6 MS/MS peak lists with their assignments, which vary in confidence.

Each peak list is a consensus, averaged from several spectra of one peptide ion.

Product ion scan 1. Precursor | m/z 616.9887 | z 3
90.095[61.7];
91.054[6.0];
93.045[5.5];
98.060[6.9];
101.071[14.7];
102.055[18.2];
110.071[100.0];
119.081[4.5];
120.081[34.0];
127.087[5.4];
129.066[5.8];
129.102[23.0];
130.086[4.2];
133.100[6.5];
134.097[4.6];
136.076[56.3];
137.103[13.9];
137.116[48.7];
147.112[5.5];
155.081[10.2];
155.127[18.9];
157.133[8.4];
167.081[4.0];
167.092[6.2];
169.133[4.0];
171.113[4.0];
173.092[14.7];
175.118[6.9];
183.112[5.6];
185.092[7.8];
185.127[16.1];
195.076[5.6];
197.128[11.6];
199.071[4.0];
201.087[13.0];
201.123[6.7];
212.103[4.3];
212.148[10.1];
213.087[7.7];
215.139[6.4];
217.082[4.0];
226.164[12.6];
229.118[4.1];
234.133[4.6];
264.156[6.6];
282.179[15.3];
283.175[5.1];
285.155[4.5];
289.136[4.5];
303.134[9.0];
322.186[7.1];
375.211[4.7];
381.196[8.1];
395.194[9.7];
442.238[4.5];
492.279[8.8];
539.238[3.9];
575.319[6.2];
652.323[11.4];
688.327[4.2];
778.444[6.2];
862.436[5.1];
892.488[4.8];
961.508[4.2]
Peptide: LAHAMGAHVVAFTTSEAK[+8.0142], high
What each peak is:
90.095[61.7] none;
91.054[6.0] none;
93.045[5.5] none;
98.060[6.9] none;
101.071[14.7] none;
102.055[18.2] immonium E;
110.071[100.0] immonium H;
119.081[4.5] none;
120.081[34.0] immonium F;
127.087[5.4] none;
129.066[5.8] none;
129.102[23.0] none;
130.086[4.2] none;
133.100[6.5] none;
134.097[4.6] none;
136.076[56.3] none;
137.103[13.9] none;
137.116[48.7] y1-H2O+;
147.112[5.5] none;
155.081[10.2] none;
155.127[18.9] y1+;
157.133[8.4] a2+;
167.081[4.0] none;
167.092[6.2] none;
169.133[4.0] none;
171.113[4.0] none;
173.092[14.7] none;
175.118[6.9] none;
183.112[5.6] none;
185.092[7.8] none;
185.127[16.1] b2+;
195.076[5.6] none;
197.128[11.6] none;
199.071[4.0] none;
201.087[13.0] none;
201.123[6.7] none;
212.103[4.3] none;
212.148[10.1] none;
213.087[7.7] none;
215.139[6.4] none;
217.082[4.0] none;
226.164[12.6] y2+;
229.118[4.1] none;
234.133[4.6] none;
264.156[6.6] none;
282.179[15.3] none;
283.175[5.1] none;
285.155[4.5] none;
289.136[4.5] none;
303.134[9.0] none;
322.186[7.1] b3+;
375.211[4.7] b4-H2O+;
381.196[8.1] none;
395.194[9.7] b8++;
442.238[4.5] y4+;
492.279[8.8] none;
539.238[3.9] none;
575.319[6.2] none;
652.323[11.4] b7+;
688.327[4.2] none;
778.444[6.2] none;
862.436[5.1] y8+;
892.488[4.8] none;
961.508[4.2] y9+

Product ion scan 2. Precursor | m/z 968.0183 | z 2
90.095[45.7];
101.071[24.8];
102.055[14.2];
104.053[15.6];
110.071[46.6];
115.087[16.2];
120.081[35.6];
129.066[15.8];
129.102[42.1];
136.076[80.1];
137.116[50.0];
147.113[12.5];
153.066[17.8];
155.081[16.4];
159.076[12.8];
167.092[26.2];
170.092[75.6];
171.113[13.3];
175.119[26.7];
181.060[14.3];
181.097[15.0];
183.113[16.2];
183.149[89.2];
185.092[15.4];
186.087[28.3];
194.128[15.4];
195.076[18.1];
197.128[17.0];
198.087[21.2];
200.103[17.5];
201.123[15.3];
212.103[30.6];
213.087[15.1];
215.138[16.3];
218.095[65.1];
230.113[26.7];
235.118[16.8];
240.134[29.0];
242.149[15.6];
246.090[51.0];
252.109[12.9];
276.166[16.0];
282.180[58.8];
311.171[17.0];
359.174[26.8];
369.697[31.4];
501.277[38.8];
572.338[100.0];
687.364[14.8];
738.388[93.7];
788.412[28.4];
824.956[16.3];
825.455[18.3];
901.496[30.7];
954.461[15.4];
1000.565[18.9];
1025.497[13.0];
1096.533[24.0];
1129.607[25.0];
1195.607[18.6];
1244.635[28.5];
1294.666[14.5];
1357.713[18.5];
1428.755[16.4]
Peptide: GSLPIALDEVITDGHK[+57.0215]R[+57.0215], very low; else GSLPIALDEVITDGH[+57.0215]KR[+57.0215], very low; else QVTDLRSELLDSRFGAK, very low; else GSLPIALDEVITD[+57.0215]GHKR[+57.0215], very low
What each peak is for the first candidate:
90.095[45.7] none;
101.071[24.8] none;
102.055[14.2] immonium E;
104.053[15.6] none;
110.071[46.6] immonium H;
115.087[16.2] none;
120.081[35.6] none;
129.066[15.8] none;
129.102[42.1] none;
136.076[80.1] none;
137.116[50.0] none;
147.113[12.5] none;
153.066[17.8] none;
155.081[16.4] none;
159.076[12.8] none;
167.092[26.2] none;
170.092[75.6] none;
171.113[13.3] none;
175.119[26.7] none;
181.060[14.3] none;
181.097[15.0] none;
183.113[16.2] none;
183.149[89.2] none;
185.092[15.4] none;
186.087[28.3] none;
194.128[15.4] none;
195.076[18.1] none;
197.128[17.0] none;
198.087[21.2] none;
200.103[17.5] none;
201.123[15.3] none;
212.103[30.6] none;
213.087[15.1] none;
215.138[16.3] none;
218.095[65.1] none;
230.113[26.7] none;
235.118[16.8] none;
240.134[29.0] b3-H2O+;
242.149[15.6] none;
246.090[51.0] none;
252.109[12.9] none;
276.166[16.0] none;
282.180[58.8] none;
311.171[17.0] none;
359.174[26.8] none;
369.697[31.4] none;
501.277[38.8] none;
572.338[100.0] none;
687.364[14.8] none;
738.388[93.7] none;
788.412[28.4] none;
824.956[16.3] none;
825.455[18.3] none;
901.496[30.7] none;
954.461[15.4] none;
1000.565[18.9] none;
1025.497[13.0] none;
1096.533[24.0] none;
1129.607[25.0] none;
1195.607[18.6] none;
1244.635[28.5] none;
1294.666[14.5] none;
1357.713[18.5] none;
1428.755[16.4] none

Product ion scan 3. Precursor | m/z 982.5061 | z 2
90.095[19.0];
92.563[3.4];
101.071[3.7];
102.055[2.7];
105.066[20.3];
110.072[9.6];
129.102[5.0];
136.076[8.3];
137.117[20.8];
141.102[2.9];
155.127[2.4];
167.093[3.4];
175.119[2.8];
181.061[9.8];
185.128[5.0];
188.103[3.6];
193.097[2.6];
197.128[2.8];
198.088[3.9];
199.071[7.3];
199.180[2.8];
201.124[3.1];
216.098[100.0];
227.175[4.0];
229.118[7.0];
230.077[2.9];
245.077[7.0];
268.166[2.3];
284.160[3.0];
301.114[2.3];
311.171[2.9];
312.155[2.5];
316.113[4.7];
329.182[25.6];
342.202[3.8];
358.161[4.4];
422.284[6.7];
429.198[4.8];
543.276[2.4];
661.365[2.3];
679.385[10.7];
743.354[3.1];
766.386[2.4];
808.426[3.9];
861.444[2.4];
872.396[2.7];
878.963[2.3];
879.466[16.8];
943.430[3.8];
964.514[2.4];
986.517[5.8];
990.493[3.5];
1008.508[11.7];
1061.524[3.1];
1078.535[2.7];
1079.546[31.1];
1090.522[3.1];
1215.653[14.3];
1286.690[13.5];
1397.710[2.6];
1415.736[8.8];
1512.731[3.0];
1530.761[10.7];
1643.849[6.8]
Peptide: SQILDEAK[+8.0142]AEAEQER[+10.0083]TK, low
What each peak is:
90.095[19.0] none;
92.563[3.4] none;
101.071[3.7] immonium Q;
102.055[2.7] immonium E;
105.066[20.3] none;
110.072[9.6] none;
129.102[5.0] y1-H2O+;
136.076[8.3] none;
137.117[20.8] none;
141.102[2.9] none;
155.127[2.4] none;
167.093[3.4] none;
175.119[2.8] none;
181.061[9.8] none;
185.128[5.0] none;
188.103[3.6] a2+;
193.097[2.6] none;
197.128[2.8] none;
198.088[3.9] b2-H2O+;
199.071[7.3] b2-NH3+;
199.180[2.8] none;
201.124[3.1] none;
216.098[100.0] b2+;
227.175[4.0] none;
229.118[7.0] none;
230.077[2.9] none;
245.077[7.0] none;
268.166[2.3] none;
284.160[3.0] none;
301.114[2.3] none;
311.171[2.9] b3-H2O+;
312.155[2.5] b3-NH3+;
316.113[4.7] int DEA;
329.182[25.6] b3+;
342.202[3.8] int ILD;
358.161[4.4] int LDE;
422.284[6.7] none;
429.198[4.8] int LDEA;
543.276[2.4] none;
661.365[2.3] none;
679.385[10.7] none;
743.354[3.1] none;
766.386[2.4] none;
808.426[3.9] none;
861.444[2.4] none;
872.396[2.7] none;
878.963[2.3] none;
879.466[16.8] none;
943.430[3.8] none;
964.514[2.4] b9+;
986.517[5.8] none;
990.493[3.5] none;
1008.508[11.7] none;
1061.524[3.1] none;
1078.535[2.7] none;
1079.546[31.1] none;
1090.522[3.1] none;
1215.653[14.3] none;
1286.690[13.5] none;
1397.710[2.6] none;
1415.736[8.8] none;
1512.731[3.0] none;
1530.761[10.7] none;
1643.849[6.8] none

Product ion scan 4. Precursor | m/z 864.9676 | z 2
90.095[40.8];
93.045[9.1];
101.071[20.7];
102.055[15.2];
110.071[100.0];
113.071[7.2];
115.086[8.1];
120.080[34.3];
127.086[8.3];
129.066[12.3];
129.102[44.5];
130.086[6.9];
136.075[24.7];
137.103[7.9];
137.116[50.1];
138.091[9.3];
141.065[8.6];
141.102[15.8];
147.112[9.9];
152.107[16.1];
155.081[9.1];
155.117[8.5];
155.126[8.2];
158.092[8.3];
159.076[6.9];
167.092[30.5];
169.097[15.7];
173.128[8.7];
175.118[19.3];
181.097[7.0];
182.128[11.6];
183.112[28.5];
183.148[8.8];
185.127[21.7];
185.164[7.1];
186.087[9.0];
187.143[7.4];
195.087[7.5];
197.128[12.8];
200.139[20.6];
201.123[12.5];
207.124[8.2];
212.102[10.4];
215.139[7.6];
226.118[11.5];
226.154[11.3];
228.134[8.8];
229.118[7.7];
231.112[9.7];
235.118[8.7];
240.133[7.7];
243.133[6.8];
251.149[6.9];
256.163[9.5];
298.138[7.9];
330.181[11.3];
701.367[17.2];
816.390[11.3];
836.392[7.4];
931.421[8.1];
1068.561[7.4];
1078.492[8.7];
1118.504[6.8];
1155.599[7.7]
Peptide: [+238.2297]-AANGVFDDANVQNR, fairly high
What each peak is:
90.095[40.8] none;
93.045[9.1] none;
101.071[20.7] immonium Q;
102.055[15.2] none;
110.071[100.0] none;
113.071[7.2] none;
115.086[8.1] none;
120.080[34.3] immonium F;
127.086[8.3] none;
129.066[12.3] none;
129.102[44.5] none;
130.086[6.9] none;
136.075[24.7] none;
137.103[7.9] none;
137.116[50.1] none;
138.091[9.3] none;
141.065[8.6] none;
141.102[15.8] none;
147.112[9.9] none;
152.107[16.1] none;
155.081[9.1] none;
155.117[8.5] none;
155.126[8.2] none;
158.092[8.3] y1-NH3+;
159.076[6.9] none;
167.092[30.5] none;
169.097[15.7] none;
173.128[8.7] none;
175.118[19.3] y1+;
181.097[7.0] none;
182.128[11.6] none;
183.112[28.5] none;
183.148[8.8] none;
185.127[21.7] none;
185.164[7.1] none;
186.087[9.0] none;
187.143[7.4] none;
195.087[7.5] none;
197.128[12.8] none;
200.139[20.6] none;
201.123[12.5] none;
207.124[8.2] none;
212.102[10.4] none;
215.139[7.6] none;
226.118[11.5] none;
226.154[11.3] none;
228.134[8.8] none;
229.118[7.7] none;
231.112[9.7] none;
235.118[8.7] none;
240.133[7.7] none;
243.133[6.8] none;
251.149[6.9] none;
256.163[9.5] none;
298.138[7.9] none;
330.181[11.3] none;
701.367[17.2] y6+;
816.390[11.3] y7+;
836.392[7.4] none;
931.421[8.1] y8+;
1068.561[7.4] none;
1078.492[8.7] y9+;
1118.504[6.8] none;
1155.599[7.7] none

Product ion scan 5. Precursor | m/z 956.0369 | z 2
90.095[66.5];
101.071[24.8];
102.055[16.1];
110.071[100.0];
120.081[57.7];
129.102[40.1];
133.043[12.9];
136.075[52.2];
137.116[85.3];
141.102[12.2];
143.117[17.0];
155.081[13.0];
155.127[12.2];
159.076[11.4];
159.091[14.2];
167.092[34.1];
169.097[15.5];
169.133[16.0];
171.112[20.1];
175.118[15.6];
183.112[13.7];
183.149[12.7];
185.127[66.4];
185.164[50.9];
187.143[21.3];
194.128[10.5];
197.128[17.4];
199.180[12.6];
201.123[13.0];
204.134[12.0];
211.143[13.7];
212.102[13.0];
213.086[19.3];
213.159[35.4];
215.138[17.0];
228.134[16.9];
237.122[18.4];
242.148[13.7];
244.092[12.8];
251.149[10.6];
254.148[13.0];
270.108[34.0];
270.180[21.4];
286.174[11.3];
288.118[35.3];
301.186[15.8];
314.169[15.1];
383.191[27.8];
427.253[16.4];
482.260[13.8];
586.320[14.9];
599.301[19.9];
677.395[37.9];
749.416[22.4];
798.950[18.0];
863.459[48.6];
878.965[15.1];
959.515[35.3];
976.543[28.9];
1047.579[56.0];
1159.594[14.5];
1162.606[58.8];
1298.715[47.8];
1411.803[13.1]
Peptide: VLGETIK[+8.0142]DALGEHILER[+10.0083], high
What each peak is:
90.095[66.5] none;
101.071[24.8] none;
102.055[16.1] immonium E;
110.071[100.0] immonium H;
120.081[57.7] none;
129.102[40.1] none;
133.043[12.9] none;
136.075[52.2] none;
137.116[85.3] none;
141.102[12.2] none;
143.117[17.0] none;
155.081[13.0] none;
155.127[12.2] none;
159.076[11.4] none;
159.091[14.2] none;
167.092[34.1] none;
169.097[15.5] none;
169.133[16.0] none;
171.112[20.1] none;
175.118[15.6] none;
183.112[13.7] none;
183.149[12.7] none;
185.127[66.4] y1+;
185.164[50.9] a2+;
187.143[21.3] none;
194.128[10.5] none;
197.128[17.4] none;
199.180[12.6] none;
201.123[13.0] none;
204.134[12.0] none;
211.143[13.7] none;
212.102[13.0] none;
213.086[19.3] none;
213.159[35.4] b2+;
215.138[17.0] none;
228.134[16.9] none;
237.122[18.4] none;
242.148[13.7] int ALG;
244.092[12.8] none;
251.149[10.6] none;
254.148[13.0] none;
270.108[34.0] int GET-H2O;
270.180[21.4] b3+;
286.174[11.3] none;
288.118[35.3] int GET;
301.186[15.8] none;
314.169[15.1] y2+;
383.191[27.8] none;
427.253[16.4] y3+;
482.260[13.8] b5-H2O+;
586.320[14.9] none;
599.301[19.9] none;
677.395[37.9] y5+;
749.416[22.4] none;
798.950[18.0] none;
863.459[48.6] y7+;
878.965[15.1] none;
959.515[35.3] y8-NH3+;
976.543[28.9] y8+;
1047.579[56.0] y9+;
1159.594[14.5] none;
1162.606[58.8] y10+;
1298.715[47.8] y11+;
1411.803[13.1] y12+

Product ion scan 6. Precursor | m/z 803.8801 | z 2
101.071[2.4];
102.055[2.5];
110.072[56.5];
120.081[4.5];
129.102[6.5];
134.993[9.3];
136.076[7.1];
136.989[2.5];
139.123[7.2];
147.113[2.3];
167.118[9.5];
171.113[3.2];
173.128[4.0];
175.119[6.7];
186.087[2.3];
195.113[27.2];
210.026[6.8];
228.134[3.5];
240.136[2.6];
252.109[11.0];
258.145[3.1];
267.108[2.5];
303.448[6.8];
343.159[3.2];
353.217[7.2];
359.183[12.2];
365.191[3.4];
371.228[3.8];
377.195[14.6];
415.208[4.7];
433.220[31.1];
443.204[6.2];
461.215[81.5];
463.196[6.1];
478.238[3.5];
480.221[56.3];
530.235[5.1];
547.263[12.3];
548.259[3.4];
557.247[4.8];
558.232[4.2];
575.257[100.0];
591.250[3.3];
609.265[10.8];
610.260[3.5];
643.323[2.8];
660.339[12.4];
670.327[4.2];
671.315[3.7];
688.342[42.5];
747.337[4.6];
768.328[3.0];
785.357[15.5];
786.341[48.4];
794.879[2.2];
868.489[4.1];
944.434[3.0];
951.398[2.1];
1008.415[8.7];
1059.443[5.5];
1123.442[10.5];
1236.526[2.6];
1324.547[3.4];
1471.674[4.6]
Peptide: IGLSLDGGM[+15.9949]SPADW[+15.9949]R, fairly high
What each peak is:
101.071[2.4] none;
102.055[2.5] none;
110.072[56.5] none;
120.081[4.5] none;
129.102[6.5] none;
134.993[9.3] none;
136.076[7.1] none;
136.989[2.5] none;
139.123[7.2] none;
147.113[2.3] none;
167.118[9.5] none;
171.113[3.2] b2+;
173.128[4.0] none;
175.119[6.7] y1+;
186.087[2.3] none;
195.113[27.2] none;
210.026[6.8] none;
228.134[3.5] none;
240.136[2.6] none;
252.109[11.0] none;
258.145[3.1] none;
267.108[2.5] none;
303.448[6.8] none;
343.159[3.2] none;
353.217[7.2] b4-H2O+;
359.183[12.2] y2-H2O+;
365.191[3.4] none;
371.228[3.8] b4+;
377.195[14.6] y2+;
415.208[4.7] none;
433.220[31.1] none;
443.204[6.2] none;
461.215[81.5] none;
463.196[6.1] none;
478.238[3.5] none;
480.221[56.3] none;
530.235[5.1] none;
547.263[12.3] none;
548.259[3.4] none;
557.247[4.8] none;
558.232[4.2] none;
575.257[100.0] none;
591.250[3.3] none;
609.265[10.8] none;
610.260[3.5] y11-NH3++;
643.323[2.8] none;
660.339[12.4] none;
670.327[4.2] none;
671.315[3.7] none;
688.342[42.5] none;
747.337[4.6] y6+;
768.328[3.0] none;
785.357[15.5] none;
786.341[48.4] none;
794.879[2.2] precursor-H2O++;
868.489[4.1] none;
944.434[3.0] none;
951.398[2.1] y8+;
1008.415[8.7] y9+;
1059.443[5.5] y10-CH4SO+;
1123.442[10.5] y10+;
1236.526[2.6] y11+;
1324.547[3.4] none;
1471.674[4.6] none

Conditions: Taxonomy: Escherichia coli. Which fragmentation method? HCD.